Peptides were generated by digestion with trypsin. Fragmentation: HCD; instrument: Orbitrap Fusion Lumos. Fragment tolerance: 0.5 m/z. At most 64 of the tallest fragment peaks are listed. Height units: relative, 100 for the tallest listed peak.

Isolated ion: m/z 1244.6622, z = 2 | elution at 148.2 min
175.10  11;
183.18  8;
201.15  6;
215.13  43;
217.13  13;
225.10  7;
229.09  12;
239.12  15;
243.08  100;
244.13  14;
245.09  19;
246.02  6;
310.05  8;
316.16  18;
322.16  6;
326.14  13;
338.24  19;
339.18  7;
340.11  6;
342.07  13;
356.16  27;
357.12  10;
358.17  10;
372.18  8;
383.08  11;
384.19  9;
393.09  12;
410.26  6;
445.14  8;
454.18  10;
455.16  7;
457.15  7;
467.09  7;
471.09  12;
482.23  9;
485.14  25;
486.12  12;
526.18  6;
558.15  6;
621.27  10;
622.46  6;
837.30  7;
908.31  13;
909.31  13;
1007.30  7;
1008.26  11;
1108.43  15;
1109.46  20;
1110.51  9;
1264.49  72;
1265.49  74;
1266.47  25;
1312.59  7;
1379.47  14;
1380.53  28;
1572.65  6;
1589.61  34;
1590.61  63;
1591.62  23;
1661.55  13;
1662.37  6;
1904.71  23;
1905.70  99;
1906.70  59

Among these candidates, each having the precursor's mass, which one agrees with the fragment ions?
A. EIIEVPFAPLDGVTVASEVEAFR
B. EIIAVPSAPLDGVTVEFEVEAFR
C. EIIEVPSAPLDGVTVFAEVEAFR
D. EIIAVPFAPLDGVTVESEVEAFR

A fits best. Matched b and y ions per candidate: 17 for A, 8 for B, 8 for C and 9 for D.

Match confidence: 0.99
Labelled peaks:
243.08  b2
1264.49  y12
215.13  a2
1589.61  y15
1380.53  b13
356.16  b3
485.14  b4
1904.71  y18
1109.46  b10
338.24  b3-H2O
1108.43  y10
1379.47  y13
908.31  y8
393.09  y3
175.10  y1
621.27  y5
1110.51  b10+i
467.09  b4-H2O
457.15  a4
225.10  b2-H2O
1007.30  y9
837.30  y7
322.16  y2
1572.65  y15-NH3